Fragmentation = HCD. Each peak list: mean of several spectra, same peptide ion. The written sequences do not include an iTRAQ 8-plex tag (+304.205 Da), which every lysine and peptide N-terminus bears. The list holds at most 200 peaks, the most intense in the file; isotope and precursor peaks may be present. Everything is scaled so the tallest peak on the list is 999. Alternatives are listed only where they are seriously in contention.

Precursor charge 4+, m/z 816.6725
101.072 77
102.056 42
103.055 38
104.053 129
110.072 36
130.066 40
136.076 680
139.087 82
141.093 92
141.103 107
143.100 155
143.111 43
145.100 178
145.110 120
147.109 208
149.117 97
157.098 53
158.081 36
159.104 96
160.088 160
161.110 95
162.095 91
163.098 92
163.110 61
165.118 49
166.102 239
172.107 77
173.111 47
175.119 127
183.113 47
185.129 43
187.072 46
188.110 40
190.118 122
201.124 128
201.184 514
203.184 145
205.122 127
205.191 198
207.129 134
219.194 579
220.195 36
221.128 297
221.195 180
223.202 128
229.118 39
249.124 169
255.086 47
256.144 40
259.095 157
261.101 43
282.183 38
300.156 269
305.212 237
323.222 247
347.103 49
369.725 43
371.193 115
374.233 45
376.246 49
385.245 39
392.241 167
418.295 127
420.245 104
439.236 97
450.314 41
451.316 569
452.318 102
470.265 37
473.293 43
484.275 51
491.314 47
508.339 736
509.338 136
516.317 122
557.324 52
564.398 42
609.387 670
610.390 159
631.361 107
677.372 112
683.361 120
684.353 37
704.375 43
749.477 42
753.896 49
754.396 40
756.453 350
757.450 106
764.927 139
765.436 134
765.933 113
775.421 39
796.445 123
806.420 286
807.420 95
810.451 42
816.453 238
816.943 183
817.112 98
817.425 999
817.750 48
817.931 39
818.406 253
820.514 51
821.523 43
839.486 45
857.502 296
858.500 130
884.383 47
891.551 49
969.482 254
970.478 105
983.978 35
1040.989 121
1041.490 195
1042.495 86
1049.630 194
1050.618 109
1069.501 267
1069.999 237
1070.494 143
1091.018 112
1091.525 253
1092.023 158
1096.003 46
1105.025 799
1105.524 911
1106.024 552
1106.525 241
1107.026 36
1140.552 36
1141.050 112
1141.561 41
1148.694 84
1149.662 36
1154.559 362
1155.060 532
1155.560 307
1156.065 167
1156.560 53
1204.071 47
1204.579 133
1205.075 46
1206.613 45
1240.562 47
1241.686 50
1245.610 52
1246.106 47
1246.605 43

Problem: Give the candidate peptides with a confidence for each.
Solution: SVGEEYPWLAERDEDGAVVTFTGK
Confidence in the match: very strong, 99%

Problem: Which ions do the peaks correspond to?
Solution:
  451.316 y1
  508.339 y2
  609.387 y3
  756.453 y4
  857.502 y5
  392.241 b1
  491.314 b2
  677.372 b4
  806.420 b5
  969.482 b6
  1040.989 b15^2
  1069.501 b16^2
  1105.025 b17^2
  1154.559 b18^2
  1204.071 b19^2
  369.725 y4-H2O^2
  839.486 y5-H2O
  420.245 y5-H2O^2
  473.293 b2-H2O
  1096.003 b17-H2O^2
  1245.610 b20-H2O^2
  470.265 LAER internal
  102.056 immonium E
  136.076 immonium Y
  305.212 intact tag
  452.318 y1+i
  509.338 y2+i
  610.390 y3+i
  757.450 y4+i
  807.420 b5+i
  858.500 y5+i
  970.478 b6+i
  1041.490 b15^2+i
  1069.999 b16^2+i
  1070.494 b16^2+2i
  1105.524 b17^2+i
  1106.024 b17^2+2i
  1106.525 b17^2+3i
  1155.060 b18^2+i
  1155.560 b18^2+2i
  1156.065 b18^2+3i
  1204.579 b19^2+i
  1205.075 b19^2+2i
  1246.106 b20-H2O^2+i
  1246.605 b20-H2O^2+2i

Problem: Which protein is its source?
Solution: Molybdopterin synthase catalytic subunit (moaE, P30749), residues 14 to 37.

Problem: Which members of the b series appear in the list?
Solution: b1, b2, b4, b5, b6, b15, b16, b17, b18 and b19.